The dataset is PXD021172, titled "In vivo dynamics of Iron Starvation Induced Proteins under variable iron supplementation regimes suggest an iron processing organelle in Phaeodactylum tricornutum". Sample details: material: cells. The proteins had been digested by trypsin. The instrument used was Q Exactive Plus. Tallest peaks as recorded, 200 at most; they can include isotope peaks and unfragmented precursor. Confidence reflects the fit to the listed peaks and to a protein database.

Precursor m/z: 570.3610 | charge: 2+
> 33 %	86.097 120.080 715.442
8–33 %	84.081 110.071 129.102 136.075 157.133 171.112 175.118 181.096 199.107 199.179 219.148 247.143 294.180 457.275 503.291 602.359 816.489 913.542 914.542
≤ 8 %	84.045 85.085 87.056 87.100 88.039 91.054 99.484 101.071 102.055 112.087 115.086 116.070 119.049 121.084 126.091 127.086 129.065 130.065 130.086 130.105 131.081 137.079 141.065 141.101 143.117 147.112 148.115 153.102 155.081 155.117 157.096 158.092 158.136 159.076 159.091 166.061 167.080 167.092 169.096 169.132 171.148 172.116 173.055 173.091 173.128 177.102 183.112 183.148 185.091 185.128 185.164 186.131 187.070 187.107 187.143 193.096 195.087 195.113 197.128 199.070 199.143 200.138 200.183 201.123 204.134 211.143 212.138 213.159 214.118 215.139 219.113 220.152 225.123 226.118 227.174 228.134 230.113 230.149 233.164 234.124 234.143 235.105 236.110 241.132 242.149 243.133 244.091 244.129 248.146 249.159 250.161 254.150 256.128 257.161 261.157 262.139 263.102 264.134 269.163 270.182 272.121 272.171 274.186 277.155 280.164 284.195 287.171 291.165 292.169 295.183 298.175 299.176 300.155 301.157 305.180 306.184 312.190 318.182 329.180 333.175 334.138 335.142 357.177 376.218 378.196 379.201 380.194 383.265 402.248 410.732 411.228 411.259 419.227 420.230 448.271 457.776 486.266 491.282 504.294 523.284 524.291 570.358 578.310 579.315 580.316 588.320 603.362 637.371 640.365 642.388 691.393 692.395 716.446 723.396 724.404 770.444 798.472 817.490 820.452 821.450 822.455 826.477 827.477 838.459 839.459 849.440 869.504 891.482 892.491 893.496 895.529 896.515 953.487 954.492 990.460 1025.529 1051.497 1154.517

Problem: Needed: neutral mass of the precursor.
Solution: Take the m/z, subtract 1.00728, multiply what remains by 2, and you get 1138.707 Da.

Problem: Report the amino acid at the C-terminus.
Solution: R = arginine.

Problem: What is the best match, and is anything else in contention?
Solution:
1) LLPTLVTQVR, probability 99%

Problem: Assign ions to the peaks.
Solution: 86.097 is imm. L/I | 715.442 is y6 | 913.542 is y8 | 199.179 is a2 | 816.489 is y7 | 602.359 is y5 | 503.291 is y4 | 171.112 is int(PT-CO) | 199.107 is int(PT) | 457.275 is y8 2+ | 181.096 is int(PT-H2O) | 175.118 is y1 | 294.180 is int(LPT-H2O) | 914.542 is y8 13C | 817.490 is y7 13C | 312.190 is int(LPT) | 227.174 is b2 | 716.446 is y6 13C | 84.045 is imm. Q-NH3 | 87.100 is imm. L/I 13C | 457.776 is y8 2+ 13C | 101.071 is imm. Q | 201.123 is int(VT) | 603.362 is y5 13C | 197.128 is int(TL-H2O) | 173.128 is int(VT-CO) | 215.139 is int(TL) | 187.143 is int(TL-CO) | 200.138 is int(QV-CO) | 185.164 is int(LV-CO) | 183.112 is int(VT-H2O) | 504.294 is y4 13C | 402.248 is y3 | 183.148 is int(LP-CO) | 570.358 is parent 2+ | 411.259 is int(PTLV) | 274.186 is y2 | 213.159 is int(LV) | 158.092 is y1-NH3 | 896.515 is y8-NH3 | 211.143 is int(LP) | 257.161 is y2-NH3 | 200.183 is a2 13C | 895.529 is y8-H2O | 230.113 is int(TQ) | 798.472 is y7-H2O | 448.271 is y8-H2O 2+ | 329.180 is int(VTQ) | 112.087 is imm. R-NH3 | 486.266 is y4-NH3 | 640.365 is int(PTLVTQ) | 295.183 is int(LPT-H2O) 13C | 228.134 is int(QV) | 172.116 is int(PT-CO) 13C
Looks chimeric with: LADFISISGSK (2+), giving 147.112 is y1 | 185.128 is b2 | 234.143 is y2 | 291.165 is y3 | 300.155 is b3 | 378.196 is y4 | 491.282 is y5 | 578.310 is y6 | 691.393 is y7 | 838.459 is y8 | 953.487 is y9